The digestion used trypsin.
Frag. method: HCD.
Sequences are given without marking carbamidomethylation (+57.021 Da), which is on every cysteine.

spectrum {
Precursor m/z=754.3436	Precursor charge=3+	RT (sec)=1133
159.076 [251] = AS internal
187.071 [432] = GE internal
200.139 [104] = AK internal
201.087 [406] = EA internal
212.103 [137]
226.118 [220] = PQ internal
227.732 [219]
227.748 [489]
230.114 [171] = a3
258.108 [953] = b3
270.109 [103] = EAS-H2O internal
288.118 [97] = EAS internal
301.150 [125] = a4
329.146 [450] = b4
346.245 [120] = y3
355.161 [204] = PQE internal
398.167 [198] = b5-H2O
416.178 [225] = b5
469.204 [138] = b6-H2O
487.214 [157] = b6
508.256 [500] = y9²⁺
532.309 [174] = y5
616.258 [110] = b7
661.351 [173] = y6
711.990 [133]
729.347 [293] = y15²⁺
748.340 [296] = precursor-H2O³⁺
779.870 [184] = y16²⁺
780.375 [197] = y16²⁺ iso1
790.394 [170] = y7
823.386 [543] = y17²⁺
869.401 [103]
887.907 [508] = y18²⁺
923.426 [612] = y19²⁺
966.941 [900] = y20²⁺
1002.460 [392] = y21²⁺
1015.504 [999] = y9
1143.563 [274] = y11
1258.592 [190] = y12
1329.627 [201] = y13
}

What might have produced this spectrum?
- AGEASAESTGAADGAPQEEGEAKK 0.99

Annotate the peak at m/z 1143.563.
Peak at m/z 1143.563, assigned y11: the last 11 residues (GAPQEEGEAKK), charge 1+.